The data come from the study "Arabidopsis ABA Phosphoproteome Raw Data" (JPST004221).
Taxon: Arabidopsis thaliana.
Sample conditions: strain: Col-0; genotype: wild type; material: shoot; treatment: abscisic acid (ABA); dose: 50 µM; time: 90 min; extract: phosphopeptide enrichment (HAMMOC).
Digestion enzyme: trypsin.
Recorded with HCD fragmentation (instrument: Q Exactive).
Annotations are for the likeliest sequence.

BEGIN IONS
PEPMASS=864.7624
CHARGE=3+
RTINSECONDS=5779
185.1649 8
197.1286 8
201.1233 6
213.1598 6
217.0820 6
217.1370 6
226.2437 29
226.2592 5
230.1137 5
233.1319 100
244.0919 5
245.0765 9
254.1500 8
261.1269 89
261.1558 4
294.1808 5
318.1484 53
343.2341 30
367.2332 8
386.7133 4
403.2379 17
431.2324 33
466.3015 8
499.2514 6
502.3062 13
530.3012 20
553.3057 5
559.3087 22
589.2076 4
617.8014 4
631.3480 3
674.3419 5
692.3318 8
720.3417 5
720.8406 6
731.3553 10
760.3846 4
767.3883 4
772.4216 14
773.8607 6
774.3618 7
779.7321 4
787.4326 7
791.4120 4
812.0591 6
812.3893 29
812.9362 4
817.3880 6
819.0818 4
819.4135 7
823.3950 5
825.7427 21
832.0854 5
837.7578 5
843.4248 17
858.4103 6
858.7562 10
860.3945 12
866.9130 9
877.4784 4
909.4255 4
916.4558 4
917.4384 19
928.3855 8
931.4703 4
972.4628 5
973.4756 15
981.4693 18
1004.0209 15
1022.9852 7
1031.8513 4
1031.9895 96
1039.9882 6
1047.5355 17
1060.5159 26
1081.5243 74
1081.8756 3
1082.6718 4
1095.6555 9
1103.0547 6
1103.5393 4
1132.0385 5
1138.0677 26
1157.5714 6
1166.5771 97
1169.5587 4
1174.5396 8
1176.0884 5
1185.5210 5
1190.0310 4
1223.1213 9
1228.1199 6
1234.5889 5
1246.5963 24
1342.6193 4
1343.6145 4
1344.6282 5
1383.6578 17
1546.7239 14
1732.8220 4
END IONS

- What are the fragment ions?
  185.1649 internal-LV-CO, 197.1286 b2-CH4SO, 201.1233 internal-VT, 213.1598 internal-LV, 217.0820 internal-SE, 230.1137 internal-TQ, 233.1319 a2, 254.1500 b3-CH4SO, 261.1269 b2, 318.1484 b3, 343.2341 y3, 367.2332 b4-CH4SO, 403.2379 a4, 431.2324 b4, 466.3015 b5-CH4SO, 502.3062 a5, 530.3012 b5, 559.3087 y5, 631.3480 b6, 674.3419 y6, 692.3318 y12 2+, 731.3553 y7, 773.8607 y13 2+, 774.3618 y13 2+ isotope, 823.3950 y14 2+, 843.4248 b8-NH3, 858.7562 parent-H2O 3+, 860.3945 y8, 866.9130 y15 2+, 917.4384 y16 2+, 931.4703 b16 2+, 972.4628 y17-H2O 2+, 973.4756 y9, 981.4693 y17 2+, 1022.9852 y18-H2O 2+, 1031.9895 y18 2+, 1060.5159 y10, 1081.5243 y19 2+, 1138.0677 y20 2+, 1157.5714 y21-H2O 2+, 1166.5771 y21 2+, 1223.1213 y22 2+, 1246.5963 y11, 1383.6578 y12, 1546.7239 y13, 1732.8220 y15

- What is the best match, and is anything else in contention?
  M[+15.9949]LGLVTQTSVYHWSIEGDSEPVK
How sure: 99%

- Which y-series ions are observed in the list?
  y3, y5, y6, y7, y8, y9, y10, y11, y12, y13, y14, y15, y16, y17, y18, y19, y20, y21 and y22.